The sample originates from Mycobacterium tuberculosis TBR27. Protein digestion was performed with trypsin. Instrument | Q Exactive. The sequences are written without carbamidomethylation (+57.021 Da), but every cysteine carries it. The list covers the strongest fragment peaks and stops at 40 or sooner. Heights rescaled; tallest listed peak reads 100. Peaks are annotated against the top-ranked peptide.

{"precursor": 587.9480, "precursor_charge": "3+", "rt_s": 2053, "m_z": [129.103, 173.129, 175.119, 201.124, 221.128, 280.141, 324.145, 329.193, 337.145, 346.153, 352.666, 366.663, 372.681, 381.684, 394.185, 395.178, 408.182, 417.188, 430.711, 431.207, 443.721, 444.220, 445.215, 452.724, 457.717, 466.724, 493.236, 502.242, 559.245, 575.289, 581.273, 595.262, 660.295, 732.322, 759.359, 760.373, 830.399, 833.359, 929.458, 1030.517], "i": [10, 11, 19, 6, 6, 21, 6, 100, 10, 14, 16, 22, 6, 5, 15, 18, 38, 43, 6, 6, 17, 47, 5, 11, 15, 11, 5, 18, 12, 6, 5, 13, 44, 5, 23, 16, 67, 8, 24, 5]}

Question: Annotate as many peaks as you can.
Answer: 175.119 [y1], 329.193 [y3], 444.220 [y4], 559.245 [y5], 660.295 [y6], 759.359 [y7], 830.399 [y8], 929.458 [y9], 1030.517 [y10], 280.141 [b3], 595.262 [b5], 732.322 [b6], 366.663 [b6(2+)], 833.359 [b7], 417.188 [b7(2+)], 466.724 [b8(2+)], 502.242 [b9(2+)], 575.289 [y11-H2O(2+)], 408.182 [b7-H2O(2+)], 457.717 [b8-H2O(2+)], 493.236 [b9-H2O(2+)], 173.129 [int. TV-CO], 201.124 [int. TV], 324.145 [int. HW], 395.178 [int. AHW], 760.373 [y7 13C]

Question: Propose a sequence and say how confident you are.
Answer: AAHWEHTVAVTDDGPR
Probability correct: 99%

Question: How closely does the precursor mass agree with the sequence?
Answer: Expected m/z 587.9483; deviation -0.5 ppm.

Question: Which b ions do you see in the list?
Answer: b3, b5, b6, b7, b8 and b9.

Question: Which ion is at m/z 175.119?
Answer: Peak m/z 175.119 -> y1: the last residue (R), charge 1+.